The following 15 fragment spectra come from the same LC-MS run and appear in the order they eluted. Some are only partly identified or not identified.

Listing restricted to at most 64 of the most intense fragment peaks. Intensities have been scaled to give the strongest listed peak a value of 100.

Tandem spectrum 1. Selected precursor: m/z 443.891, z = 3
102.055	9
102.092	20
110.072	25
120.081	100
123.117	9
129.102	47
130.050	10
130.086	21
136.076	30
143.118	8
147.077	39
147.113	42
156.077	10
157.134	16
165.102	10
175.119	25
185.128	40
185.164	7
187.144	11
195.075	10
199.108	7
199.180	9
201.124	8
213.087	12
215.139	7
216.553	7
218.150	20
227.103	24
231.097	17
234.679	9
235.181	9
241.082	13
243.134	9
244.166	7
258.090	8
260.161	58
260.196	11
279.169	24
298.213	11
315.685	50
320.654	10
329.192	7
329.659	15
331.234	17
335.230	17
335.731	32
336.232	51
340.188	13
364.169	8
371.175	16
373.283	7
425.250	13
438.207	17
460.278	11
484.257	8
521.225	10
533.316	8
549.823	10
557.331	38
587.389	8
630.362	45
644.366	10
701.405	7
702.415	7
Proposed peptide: FH[Oxidation]HTFSPEIAK
Est. probability: 40%
Could also be: FHH[Oxidation]TFSPEIAK (30%)
Neutral mass: 1328.651 Da
Marked peaks (top candidate): 147.113 -> y1; 218.150 -> y2; 331.234 -> y3; 460.278 -> y4; 557.331 -> y5; 279.169 -> y5++; 644.366 -> y6; 129.102 -> y1-H2O; 130.086 -> y1-NH3; 201.124 -> y2-NH3; 521.225 -> b4-H2O; 340.188 -> int. PEI; 102.055 -> imm. E; 110.072 -> imm. H; 120.081 -> imm. F

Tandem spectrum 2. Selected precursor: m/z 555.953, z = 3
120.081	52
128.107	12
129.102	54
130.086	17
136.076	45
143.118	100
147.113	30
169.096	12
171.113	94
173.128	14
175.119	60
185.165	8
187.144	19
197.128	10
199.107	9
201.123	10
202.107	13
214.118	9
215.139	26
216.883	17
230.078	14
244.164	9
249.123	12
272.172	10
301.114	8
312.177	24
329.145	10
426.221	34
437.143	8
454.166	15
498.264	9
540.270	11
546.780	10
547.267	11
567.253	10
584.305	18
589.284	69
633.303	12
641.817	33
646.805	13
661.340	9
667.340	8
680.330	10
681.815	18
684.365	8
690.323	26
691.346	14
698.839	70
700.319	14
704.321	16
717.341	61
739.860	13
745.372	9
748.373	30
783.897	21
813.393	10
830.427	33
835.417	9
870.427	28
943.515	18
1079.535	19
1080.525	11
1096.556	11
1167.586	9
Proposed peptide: VAVNDAH[Oxidation]LLQYNHR
Est. probability: 90%
Molecular formula: C72H112N24O22
Backbone bonds with an ion: 13 of 13
Organism: Mus musculus
Neutral mass: 1664.837 Da
Marked peaks: 175.119 -> y1; 312.177 -> y2; 426.221 -> y3; 589.284 -> y4; 717.341 -> y5; 830.427 -> y6; 943.515 -> y7; 1096.556 -> y8; 584.305 -> y9++; 641.817 -> y10++; 698.839 -> y11++; 748.373 -> y12++; 783.897 -> y13++; 171.113 -> b2; 700.319 -> y5-NH3; 813.393 -> y6-NH3; 1079.535 -> y8-NH3; 540.270 -> y8-NH3++; 633.303 -> y10-NH3++; 690.323 -> y11-NH3++; 739.860 -> y12-NH3++; 143.118 -> a2; 214.118 -> int. VN; 230.078 -> int. ND; 301.114 -> int. NDA; 329.145 -> int. VND; 454.166 -> int. NDAH[Oxidation]; 136.076 -> imm. Y

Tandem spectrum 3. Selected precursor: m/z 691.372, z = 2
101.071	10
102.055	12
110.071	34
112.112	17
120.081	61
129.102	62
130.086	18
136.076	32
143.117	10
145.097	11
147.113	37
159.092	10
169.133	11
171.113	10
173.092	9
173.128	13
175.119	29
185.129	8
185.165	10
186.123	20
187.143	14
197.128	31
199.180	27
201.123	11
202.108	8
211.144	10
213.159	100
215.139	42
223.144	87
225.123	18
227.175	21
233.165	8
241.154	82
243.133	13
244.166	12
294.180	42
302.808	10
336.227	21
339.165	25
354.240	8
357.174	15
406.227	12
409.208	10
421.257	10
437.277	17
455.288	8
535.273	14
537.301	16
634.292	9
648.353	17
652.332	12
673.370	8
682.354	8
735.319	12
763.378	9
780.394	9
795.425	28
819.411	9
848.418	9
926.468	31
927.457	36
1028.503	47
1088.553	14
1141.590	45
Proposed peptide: [Delta:H(2)C(2)]-ITITFQDKDFK
Est. probability: 80%
Neutral mass: 1380.729 Da
Marked peaks: 147.113 -> y1; 294.180 -> y2; 409.208 -> y3; 537.301 -> y4; 652.332 -> y5; 780.394 -> y6; 927.457 -> y7; 1028.503 -> y8; 1141.590 -> y9; 241.154 -> b2; 354.240 -> b3; 455.288 -> b4; 1088.553 -> b9; 129.102 -> y1-H2O; 130.086 -> y1-NH3; 223.144 -> b2-H2O; 336.227 -> b3-H2O; 437.277 -> b4-H2O; 112.112 -> a1; 213.159 -> a2; 187.143 -> int. TI-CO; 197.128 -> int. TI-H2O; 215.139 -> int. TI; 101.071 -> imm. Q; 120.081 -> imm. F

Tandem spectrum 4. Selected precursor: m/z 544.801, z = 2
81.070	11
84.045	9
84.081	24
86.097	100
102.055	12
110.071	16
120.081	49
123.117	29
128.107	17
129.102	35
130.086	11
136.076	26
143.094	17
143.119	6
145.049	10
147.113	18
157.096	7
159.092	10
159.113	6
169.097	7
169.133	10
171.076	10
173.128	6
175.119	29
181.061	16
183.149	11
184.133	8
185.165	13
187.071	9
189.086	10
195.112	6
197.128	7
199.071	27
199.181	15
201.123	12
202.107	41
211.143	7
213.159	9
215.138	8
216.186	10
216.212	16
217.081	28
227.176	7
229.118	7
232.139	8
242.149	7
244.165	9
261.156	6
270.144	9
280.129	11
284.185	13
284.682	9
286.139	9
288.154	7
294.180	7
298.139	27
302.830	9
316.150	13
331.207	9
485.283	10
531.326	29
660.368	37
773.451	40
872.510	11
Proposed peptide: [Acetyl]-SSVLESLVGR
Est. probability: 80%
Neutral mass: 1087.587 Da
Marked peaks: 175.119 -> y1; 232.139 -> y2; 331.207 -> y3; 531.326 -> y5; 660.368 -> y6; 773.451 -> y7; 872.510 -> y8; 217.081 -> b2; 316.150 -> b3; 199.071 -> b2-H2O; 298.139 -> b3-H2O; 102.055 -> a1; 189.086 -> a2; 288.154 -> a3; 84.045 -> imm. E-H2O; 86.097 -> imm. L/I

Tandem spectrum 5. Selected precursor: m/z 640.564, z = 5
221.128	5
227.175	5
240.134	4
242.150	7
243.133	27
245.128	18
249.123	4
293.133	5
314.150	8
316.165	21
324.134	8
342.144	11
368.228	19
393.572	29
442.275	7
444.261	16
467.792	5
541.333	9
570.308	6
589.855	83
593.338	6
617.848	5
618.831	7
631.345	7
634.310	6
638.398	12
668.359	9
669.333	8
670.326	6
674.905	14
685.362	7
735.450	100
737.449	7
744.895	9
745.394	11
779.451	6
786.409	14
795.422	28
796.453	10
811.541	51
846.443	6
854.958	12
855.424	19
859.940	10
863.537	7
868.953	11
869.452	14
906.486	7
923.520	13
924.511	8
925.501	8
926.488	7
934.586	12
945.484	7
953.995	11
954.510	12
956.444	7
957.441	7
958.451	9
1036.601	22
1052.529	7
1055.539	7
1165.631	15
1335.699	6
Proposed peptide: GKFVHLTDIKAGAHN[Deamidated]FLGIPFAKPPVGPLR
Est. probability: 85%
Molecular formula: C152H236N40O36
Backbone bonds with an ion: 10 of 29
Organism: Mus musculus
Neutral mass: 3197.784 Da
Marked peaks: 442.275 -> y4; 638.398 -> y6; 735.450 -> y7; 368.228 -> y7++; 863.537 -> y8; 934.586 -> y9; 467.792 -> y9++; 541.333 -> y10++; 589.855 -> y11++; 393.572 -> y11+++; 674.905 -> y13++; 869.452 -> b16++; 954.510 -> b18++; 316.165 -> b3-NH3; 444.261 -> int. PFAK

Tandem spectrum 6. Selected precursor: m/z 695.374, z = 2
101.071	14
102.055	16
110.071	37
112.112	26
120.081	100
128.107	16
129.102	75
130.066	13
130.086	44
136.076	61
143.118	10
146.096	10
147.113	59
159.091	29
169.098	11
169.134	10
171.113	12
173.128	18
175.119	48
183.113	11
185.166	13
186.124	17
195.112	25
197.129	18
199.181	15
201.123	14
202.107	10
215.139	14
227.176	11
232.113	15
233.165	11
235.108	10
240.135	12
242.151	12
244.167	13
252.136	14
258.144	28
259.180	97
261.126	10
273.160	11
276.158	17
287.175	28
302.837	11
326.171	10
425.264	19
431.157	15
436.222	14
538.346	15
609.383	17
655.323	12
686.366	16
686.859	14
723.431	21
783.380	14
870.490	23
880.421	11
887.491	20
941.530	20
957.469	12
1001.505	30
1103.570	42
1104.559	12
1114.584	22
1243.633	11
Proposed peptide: [Delta:H(2)C(2)]-FLTDLRNDIEK
Est. probability: 75%
Neutral mass: 1388.733 Da
Marked peaks: 147.113 -> y1; 276.158 -> y2; 887.491 -> y7; 1103.570 -> y9; 287.175 -> b2; 1001.505 -> b8; 1114.584 -> b9; 1243.633 -> b10; 129.102 -> y1-H2O; 130.086 -> y1-NH3; 258.144 -> y2-H2O; 146.096 -> a1; 259.180 -> a2; 686.366 -> parent-H2O++; 686.859 -> parent-NH3++; 102.055 -> imm. E; 120.081 -> imm. F

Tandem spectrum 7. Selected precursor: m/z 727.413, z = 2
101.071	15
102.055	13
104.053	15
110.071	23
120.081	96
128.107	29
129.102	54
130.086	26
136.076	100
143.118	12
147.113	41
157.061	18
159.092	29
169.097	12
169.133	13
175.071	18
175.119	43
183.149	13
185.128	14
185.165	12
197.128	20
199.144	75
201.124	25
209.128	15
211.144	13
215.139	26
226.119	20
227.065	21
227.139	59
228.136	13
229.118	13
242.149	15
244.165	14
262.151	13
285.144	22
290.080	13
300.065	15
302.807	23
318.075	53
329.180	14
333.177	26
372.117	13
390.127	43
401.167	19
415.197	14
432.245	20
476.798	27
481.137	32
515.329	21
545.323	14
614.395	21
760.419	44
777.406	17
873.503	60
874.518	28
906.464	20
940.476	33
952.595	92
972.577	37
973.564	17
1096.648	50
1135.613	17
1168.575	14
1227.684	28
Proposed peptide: [Acetyl]-ALMGSPQLVAAVVR
Est. probability: 80%
Neutral mass: 1452.811 Da
Marked peaks: 175.119 -> y1; 515.329 -> y5; 614.395 -> y6; 952.595 -> y9; 476.798 -> y9++; 1096.648 -> y11; 1227.684 -> y12; 227.139 -> b2; 415.197 -> b4; 209.128 -> b2-H2O; 199.144 -> a2; 242.149 -> int. VAA; 101.071 -> imm. Q; 104.053 -> imm. M

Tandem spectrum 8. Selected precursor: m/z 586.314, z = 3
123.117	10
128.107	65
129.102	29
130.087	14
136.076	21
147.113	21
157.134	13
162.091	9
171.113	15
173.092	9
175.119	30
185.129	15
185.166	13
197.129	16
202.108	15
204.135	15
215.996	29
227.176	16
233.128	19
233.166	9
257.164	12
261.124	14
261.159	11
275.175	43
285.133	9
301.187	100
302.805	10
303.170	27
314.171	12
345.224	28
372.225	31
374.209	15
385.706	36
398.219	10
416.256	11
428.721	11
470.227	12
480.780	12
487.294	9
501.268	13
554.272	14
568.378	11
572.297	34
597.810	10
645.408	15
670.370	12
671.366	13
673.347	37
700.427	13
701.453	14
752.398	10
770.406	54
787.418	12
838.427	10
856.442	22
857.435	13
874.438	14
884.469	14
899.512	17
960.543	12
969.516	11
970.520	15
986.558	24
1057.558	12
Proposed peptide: [Acetyl]-LFIFHSSLPTAEAPGK
Est. probability: 85%
Molecular formula: C83H125N19O23
Backbone bonds with an ion: 13 of 15
Organism: Mus musculus
Neutral mass: 1755.920 Da
Marked peaks: 147.113 -> y1; 204.135 -> y2; 301.187 -> y3; 372.225 -> y4; 501.268 -> y5; 673.347 -> y7; 770.406 -> y8; 385.706 -> y8++; 970.520 -> y10; 1057.558 -> y11; 597.810 -> y12++; 303.170 -> b2; 416.256 -> b3; 787.418 -> b6; 874.438 -> b7; 129.102 -> y1-H2O; 130.087 -> y1-NH3; 752.398 -> y8-H2O; 856.442 -> b7-H2O; 428.721 -> b7-H2O++; 969.516 -> b8-H2O; 128.107 -> a1; 275.175 -> a2; 173.092 -> int. TA; 233.166 -> int. FI-CO; 261.159 -> int. FI; 285.133 -> int. FH; 398.219 -> int. IFH; 470.227 -> int. PTAEA

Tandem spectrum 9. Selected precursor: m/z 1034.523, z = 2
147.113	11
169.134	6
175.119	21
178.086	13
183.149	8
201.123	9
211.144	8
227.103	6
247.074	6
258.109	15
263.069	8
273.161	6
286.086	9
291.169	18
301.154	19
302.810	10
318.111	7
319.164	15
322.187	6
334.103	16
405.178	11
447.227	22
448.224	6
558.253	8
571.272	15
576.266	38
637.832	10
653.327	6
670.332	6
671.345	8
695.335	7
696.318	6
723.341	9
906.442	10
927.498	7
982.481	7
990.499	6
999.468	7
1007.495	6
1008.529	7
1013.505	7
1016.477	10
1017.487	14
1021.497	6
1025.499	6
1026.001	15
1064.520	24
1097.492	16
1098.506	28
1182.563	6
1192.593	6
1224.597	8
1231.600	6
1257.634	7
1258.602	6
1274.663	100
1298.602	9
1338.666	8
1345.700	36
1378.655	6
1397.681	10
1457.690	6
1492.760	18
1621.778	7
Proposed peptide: [Acetyl]-YLQEFAPLGTGGGLYHFR
Est. probability: 85%
Molecular formula: C98H138N24O26
Backbone bonds with an ion: 10 of 17
Organism: Mus musculus
Neutral mass: 2067.031 Da
Marked peaks: 175.119 -> y1; 322.187 -> y2; 906.442 -> y8; 1007.495 -> y9; 1064.520 -> y10; 1274.663 -> y12; 637.832 -> y12++; 1345.700 -> y13; 1492.760 -> y14; 319.164 -> b2; 447.227 -> b3; 576.266 -> b4; 723.341 -> b5; 1257.634 -> y12-NH3; 301.154 -> b2-H2O; 558.253 -> b4-H2O; 1258.602 -> b12-H2O; 178.086 -> a1; 291.169 -> a2; 695.335 -> a5; 1025.499 -> parent-H2O++; 1026.001 -> parent-NH3++; 183.149 -> int. PL-CO; 211.144 -> int. PL; 258.109 -> int. QE; 405.178 -> int. QEF

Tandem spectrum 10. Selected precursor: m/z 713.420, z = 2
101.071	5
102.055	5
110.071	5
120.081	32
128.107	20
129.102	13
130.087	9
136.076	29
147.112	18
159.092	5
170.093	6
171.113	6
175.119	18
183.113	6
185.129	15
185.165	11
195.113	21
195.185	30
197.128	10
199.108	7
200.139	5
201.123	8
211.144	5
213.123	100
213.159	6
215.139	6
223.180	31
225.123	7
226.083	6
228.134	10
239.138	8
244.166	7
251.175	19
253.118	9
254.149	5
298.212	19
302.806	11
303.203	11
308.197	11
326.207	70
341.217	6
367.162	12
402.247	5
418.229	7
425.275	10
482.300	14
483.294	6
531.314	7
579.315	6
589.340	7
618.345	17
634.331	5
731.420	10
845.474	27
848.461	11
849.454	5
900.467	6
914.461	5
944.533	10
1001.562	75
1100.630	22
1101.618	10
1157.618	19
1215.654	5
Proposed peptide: [Acetyl]-LGLVGVNLSLDGVK
Est. probability: 85%
Molecular formula: C64H112N16O20
Backbone bonds with an ion: 10 of 13
Organism: Mus musculus
Neutral mass: 1424.825 Da
Marked peaks: 147.112 -> y1; 303.203 -> y3; 418.229 -> y4; 531.314 -> y5; 618.345 -> y6; 845.474 -> y8; 944.533 -> y9; 1001.562 -> y10; 1100.630 -> y11; 213.123 -> b2; 326.207 -> b3; 425.275 -> b4; 482.300 -> b5; 129.102 -> y1-H2O; 130.087 -> y1-NH3; 195.113 -> b2-H2O; 308.197 -> b3-H2O; 128.107 -> a1; 185.129 -> a2; 298.212 -> a3; 171.113 -> int. GL; 183.113 -> int. LS-H2O; 185.165 -> int. LV-CO; 200.139 -> int. NL-CO; 201.123 -> int. LS; 213.159 -> int. LV; 228.134 -> int. NL

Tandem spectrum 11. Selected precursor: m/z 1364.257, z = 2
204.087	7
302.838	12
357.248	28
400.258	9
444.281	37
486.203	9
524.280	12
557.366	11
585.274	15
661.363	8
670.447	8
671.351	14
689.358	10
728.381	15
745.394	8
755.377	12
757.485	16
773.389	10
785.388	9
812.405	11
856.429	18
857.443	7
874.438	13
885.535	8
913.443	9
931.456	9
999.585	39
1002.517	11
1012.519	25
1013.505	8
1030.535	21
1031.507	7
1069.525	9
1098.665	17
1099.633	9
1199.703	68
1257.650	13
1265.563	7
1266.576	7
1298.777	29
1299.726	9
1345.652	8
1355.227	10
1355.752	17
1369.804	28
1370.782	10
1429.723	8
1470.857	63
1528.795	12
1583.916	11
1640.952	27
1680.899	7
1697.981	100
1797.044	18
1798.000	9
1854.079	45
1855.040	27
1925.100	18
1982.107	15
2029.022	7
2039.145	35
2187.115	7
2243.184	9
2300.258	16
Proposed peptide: TGVGLGGFGGAGVGGITAVTVNQSLLSPLK
Est. probability: 99%
Molecular formula: C121H203N33O38
Backbone bonds with an ion: 21 of 29
Organism: Mus musculus
Neutral mass: 2726.499 Da
Termini: one end was not made by the enzyme
Marked peaks: 357.248 -> y3; 444.281 -> y4; 557.366 -> y5; 670.447 -> y6; 757.485 -> y7; 885.535 -> y8; 999.585 -> y9; 1098.665 -> y10; 1199.703 -> y11; 1298.777 -> y12; 1369.804 -> y13; 1470.857 -> y14; 1583.916 -> y15; 1640.952 -> y16; 1697.981 -> y17; 1797.044 -> y18; 1854.079 -> y19; 1925.100 -> y20; 1982.107 -> y21; 2039.145 -> y22; 2300.258 -> y25; 689.358 -> b8; 874.438 -> b11; 931.456 -> b12; 1030.535 -> b13; 1257.650 -> b16; 1429.723 -> b18; 1528.795 -> b19; 524.280 -> b7-H2O; 671.351 -> b8-H2O; 728.381 -> b9-H2O; 785.388 -> b10-H2O; 856.429 -> b11-H2O; 913.443 -> b12-H2O; 1012.519 -> b13-H2O; 1069.525 -> b14-H2O; 661.363 -> a8; 1355.227 -> parent-H2O++; 1355.752 -> parent-NH3++

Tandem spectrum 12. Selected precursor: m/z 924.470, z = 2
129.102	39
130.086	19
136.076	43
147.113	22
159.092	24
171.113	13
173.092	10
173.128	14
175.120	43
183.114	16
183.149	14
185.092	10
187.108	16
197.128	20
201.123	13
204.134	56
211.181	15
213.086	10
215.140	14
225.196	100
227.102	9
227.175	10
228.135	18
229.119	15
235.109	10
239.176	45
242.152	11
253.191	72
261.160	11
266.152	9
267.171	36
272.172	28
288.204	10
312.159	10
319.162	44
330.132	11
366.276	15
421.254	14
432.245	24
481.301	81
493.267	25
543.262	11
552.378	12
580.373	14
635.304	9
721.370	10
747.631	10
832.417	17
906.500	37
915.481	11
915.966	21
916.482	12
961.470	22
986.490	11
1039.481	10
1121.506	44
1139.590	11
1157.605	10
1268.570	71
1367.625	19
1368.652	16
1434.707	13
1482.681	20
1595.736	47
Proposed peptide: [Delta:H(2)C(2)]-LILDVFC[Carbamidomethyl]GSQMHFVR
Est. probability: 75%
Neutral mass: 1846.925 Da
Marked peaks: 175.120 -> y1; 421.254 -> y3; 961.470 -> y8; 1121.506 -> y9; 1268.570 -> y10; 1367.625 -> y11; 1482.681 -> y12; 1595.736 -> y13; 253.191 -> b2; 366.276 -> b3; 481.301 -> b4; 580.373 -> b5; 225.196 -> a2; 552.378 -> a5; 915.966 -> parent-NH3++

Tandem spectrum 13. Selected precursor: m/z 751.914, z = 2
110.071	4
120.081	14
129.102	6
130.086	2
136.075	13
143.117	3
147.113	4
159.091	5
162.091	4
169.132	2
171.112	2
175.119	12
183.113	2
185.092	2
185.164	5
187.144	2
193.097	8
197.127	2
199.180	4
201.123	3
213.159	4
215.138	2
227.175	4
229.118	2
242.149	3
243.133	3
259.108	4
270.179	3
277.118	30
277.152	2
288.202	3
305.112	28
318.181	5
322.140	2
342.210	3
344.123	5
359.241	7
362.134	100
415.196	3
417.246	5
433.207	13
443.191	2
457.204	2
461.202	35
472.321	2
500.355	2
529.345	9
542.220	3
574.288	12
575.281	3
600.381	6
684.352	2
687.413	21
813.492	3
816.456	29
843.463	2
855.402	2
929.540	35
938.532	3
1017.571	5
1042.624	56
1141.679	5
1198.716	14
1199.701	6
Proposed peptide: [Delta:H(2)C(2)]-DYGVLLESAGIALR
Est. probability: 85%
Backbone bonds with an ion: 12 of 13
Organism: Mus musculus
Neutral mass: 1501.813 Da
Marked peaks: 175.119 -> y1; 288.202 -> y2; 359.241 -> y3; 472.321 -> y4; 529.345 -> y5; 600.381 -> y6; 687.413 -> y7; 816.456 -> y8; 929.540 -> y9; 1042.624 -> y10; 1198.716 -> y12; 305.112 -> b2; 362.134 -> b3; 461.202 -> b4; 574.288 -> b5; 342.210 -> y3-NH3; 344.123 -> b3-H2O; 443.191 -> b4-H2O; 277.118 -> a2; 433.207 -> a4; 143.117 -> int. GI-CO; 171.112 -> int. GI; 185.164 -> int. VL-CO; 199.180 -> int. LL-CO; 213.159 -> int. VL; 215.138 -> int. LE-CO; 227.175 -> int. LL; 242.149 -> int. AGI; 243.133 -> int. LE; 270.179 -> int. GVL; 136.075 -> imm. Y

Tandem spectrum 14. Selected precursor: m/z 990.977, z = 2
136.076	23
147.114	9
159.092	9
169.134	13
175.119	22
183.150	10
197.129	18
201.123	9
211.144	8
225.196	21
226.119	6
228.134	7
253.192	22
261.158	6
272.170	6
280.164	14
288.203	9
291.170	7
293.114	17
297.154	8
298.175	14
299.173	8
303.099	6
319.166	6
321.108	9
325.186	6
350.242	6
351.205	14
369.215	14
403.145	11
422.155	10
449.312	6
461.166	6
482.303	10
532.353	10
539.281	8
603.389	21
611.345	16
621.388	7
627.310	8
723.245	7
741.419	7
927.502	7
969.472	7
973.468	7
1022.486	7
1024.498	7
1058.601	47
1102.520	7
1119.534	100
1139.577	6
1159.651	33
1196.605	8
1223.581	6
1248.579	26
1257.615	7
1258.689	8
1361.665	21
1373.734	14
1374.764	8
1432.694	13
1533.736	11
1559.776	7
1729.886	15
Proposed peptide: [Acetyl]-DYTGEDVTPENFLAVLR
Est. probability: 85%
Molecular formula: C88H133N21O31
Backbone bonds with an ion: 8 of 16
Organism: Mus musculus
Neutral mass: 1979.939 Da
Marked peaks: 175.119 -> y1; 288.203 -> y2; 1058.601 -> y9; 1159.651 -> y10; 1373.734 -> y12; 321.108 -> b2; 422.155 -> b3; 723.245 -> b6; 303.099 -> b2-H2O; 461.166 -> b4-H2O; 293.114 -> a2; 280.164 -> int. VTP-H2O; 298.175 -> int. VTP; 403.145 -> int. TGED; 136.076 -> imm. Y

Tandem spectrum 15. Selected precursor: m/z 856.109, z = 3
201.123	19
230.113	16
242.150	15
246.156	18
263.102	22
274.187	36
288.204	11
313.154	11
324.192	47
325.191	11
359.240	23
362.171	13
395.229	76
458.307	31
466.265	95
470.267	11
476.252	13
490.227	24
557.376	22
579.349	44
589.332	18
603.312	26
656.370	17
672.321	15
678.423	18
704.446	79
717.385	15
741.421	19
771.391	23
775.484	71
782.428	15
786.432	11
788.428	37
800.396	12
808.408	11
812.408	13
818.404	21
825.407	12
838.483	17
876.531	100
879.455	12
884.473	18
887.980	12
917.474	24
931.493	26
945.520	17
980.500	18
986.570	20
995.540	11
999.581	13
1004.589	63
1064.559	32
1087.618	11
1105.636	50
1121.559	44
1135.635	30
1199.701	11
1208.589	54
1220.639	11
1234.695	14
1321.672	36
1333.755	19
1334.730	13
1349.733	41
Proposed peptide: [Acetyl]-YGVQLSQIQSVISGFEAQLSDVR
Est. probability: 85%
Molecular formula: C113H180N30O38
Backbone bonds with an ion: 15 of 22
Organism: Mus musculus
Neutral mass: 2565.305 Da
Marked peaks: 274.187 -> y2; 476.252 -> y4; 589.332 -> y5; 717.385 -> y6; 788.428 -> y7; 917.474 -> y8; 1121.559 -> y10; 1208.589 -> y11; 1321.672 -> y12; 263.102 -> b2; 362.171 -> b3; 490.227 -> b4; 603.312 -> b5; 818.404 -> b7; 931.493 -> b8; 230.113 -> y4-NH3++; 771.391 -> y7-NH3; 800.396 -> b7-H2O

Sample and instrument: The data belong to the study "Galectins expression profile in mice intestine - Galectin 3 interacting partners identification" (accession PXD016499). organism=Mus musculus. Sample details: strain: C57BL/6; material: jejunum enterocytes. The proteins were cleaved with trypsin. The data were collected using HCD fragmentation.